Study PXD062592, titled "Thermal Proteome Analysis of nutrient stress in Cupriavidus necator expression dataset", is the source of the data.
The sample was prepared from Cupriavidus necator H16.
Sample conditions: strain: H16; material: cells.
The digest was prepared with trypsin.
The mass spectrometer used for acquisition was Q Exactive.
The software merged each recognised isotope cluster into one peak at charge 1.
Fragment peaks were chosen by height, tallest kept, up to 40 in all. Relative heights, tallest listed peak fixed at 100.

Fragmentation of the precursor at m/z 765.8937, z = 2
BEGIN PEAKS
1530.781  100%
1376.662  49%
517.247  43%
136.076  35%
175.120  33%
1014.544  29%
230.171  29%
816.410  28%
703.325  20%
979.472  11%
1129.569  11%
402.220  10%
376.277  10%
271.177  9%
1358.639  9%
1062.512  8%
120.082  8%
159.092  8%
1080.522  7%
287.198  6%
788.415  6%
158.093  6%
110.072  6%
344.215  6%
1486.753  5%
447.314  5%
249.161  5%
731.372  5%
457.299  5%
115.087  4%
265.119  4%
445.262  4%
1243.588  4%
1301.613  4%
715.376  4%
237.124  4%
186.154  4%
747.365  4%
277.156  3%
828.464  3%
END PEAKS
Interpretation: [TMT6plex]-GDDWLYTYLR, high
Elemental formula: C69[13C]4H104N15[15N]O20
Monoisotopic mass: 1529.7717 Da
Precursor error: +0.7 ppm
Intensity explained: 76%
Bonds covered: 8 of 9
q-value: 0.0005
Source protein: Cytochrome c1 (qcrC, Q0K6A7)
Residues: 120-129
Species: Cupriavidus necator
Measured neutral mass: 1529.773 Da
Order not shown by the fragments: G1-D2
Peak identities: 136.076 (imm(Y)), 158.093 (y1-17), 159.092 (imm(W)), 175.120 (y1), 230.171 (cleaved tag), 237.124 (internal YT-28), 249.161 (internal LY-28), 265.119 (internal YT), 271.177 (y2-17), 277.156 (internal LY), 402.220 (b2), 517.247 (b3), 703.325 (b4), 715.376 (y5), 788.415 (a5), 816.410 (b5), 828.464 (y6), 979.472 (b6), 1014.544 (y7), 1062.512 (b7-18), 1080.522 (b7), 1129.569 (y8), 1243.588 (b8), 1530.781 (precursor)